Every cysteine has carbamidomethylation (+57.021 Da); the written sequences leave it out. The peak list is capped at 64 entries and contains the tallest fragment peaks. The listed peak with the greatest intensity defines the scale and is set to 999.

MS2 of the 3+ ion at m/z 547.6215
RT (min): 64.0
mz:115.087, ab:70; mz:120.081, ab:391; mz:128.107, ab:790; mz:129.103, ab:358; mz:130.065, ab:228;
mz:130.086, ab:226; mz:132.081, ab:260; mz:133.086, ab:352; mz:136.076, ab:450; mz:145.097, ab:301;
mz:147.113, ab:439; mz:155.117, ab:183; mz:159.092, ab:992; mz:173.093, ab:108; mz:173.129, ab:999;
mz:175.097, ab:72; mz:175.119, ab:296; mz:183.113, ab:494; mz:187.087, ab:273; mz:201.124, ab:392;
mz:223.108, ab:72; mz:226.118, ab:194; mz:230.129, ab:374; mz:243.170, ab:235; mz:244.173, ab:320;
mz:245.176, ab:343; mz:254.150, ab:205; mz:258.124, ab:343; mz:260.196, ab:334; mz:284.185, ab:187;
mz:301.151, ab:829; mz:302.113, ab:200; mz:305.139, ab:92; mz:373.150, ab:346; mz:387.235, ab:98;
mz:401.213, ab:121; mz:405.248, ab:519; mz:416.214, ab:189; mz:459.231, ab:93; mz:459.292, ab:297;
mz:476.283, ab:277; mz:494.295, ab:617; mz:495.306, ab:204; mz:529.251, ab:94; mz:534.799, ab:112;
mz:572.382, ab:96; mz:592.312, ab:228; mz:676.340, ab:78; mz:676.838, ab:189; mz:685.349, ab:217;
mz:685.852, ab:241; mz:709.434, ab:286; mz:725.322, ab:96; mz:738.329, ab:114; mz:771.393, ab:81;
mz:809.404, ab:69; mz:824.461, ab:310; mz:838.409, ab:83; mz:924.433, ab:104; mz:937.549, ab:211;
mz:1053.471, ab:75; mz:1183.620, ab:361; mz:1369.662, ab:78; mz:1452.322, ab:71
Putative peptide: VTAWDMLDHLAQLK
How sure: 0.99
PTMs: none
Formula: C74H117N19O21S
Calculated monoisotopic mass: 1639.8392 Da
Mass error: +2.1 ppm
Cleavages seen: 12 of 13
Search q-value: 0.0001
Precursor neutral mass: 1639.843 Da
Residues whose order the peaks leave open: A11-Q12
Peak annotations:
- y1-H2O, 129.103
- y1-NH3, 130.086
- y1, 147.113
- imm. W, 159.092
- a2, 173.129
- b2-H2O, 183.113
- b2, 201.124
- y2-NH3, 243.170
- b3-H2O, 254.150
- y2, 260.196
- internal-AWD, 373.150
- y4, 459.292
- y9(2+), 534.799
- y5, 572.382
- y10(2+), 592.312
- y11-H2O(2+), 676.340
- y11-NH3(2+), 676.838
- y11(2+), 685.349
- y11(2+) M+1, 685.852
- y6, 709.434
- y13(2+), 771.393
- y7, 824.461
- y8, 937.549
- y10, 1183.620

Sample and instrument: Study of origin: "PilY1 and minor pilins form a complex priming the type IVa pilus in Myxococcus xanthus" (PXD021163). Sample: Myxococcus xanthus DK 1622. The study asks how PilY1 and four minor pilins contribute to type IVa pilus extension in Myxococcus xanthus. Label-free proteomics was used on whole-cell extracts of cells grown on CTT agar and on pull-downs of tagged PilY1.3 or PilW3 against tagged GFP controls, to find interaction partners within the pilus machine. Sample conditions: strain: DK1622 derivative. The protein sample was treated with trypsin for digestion. The instrument used was Q Exactive.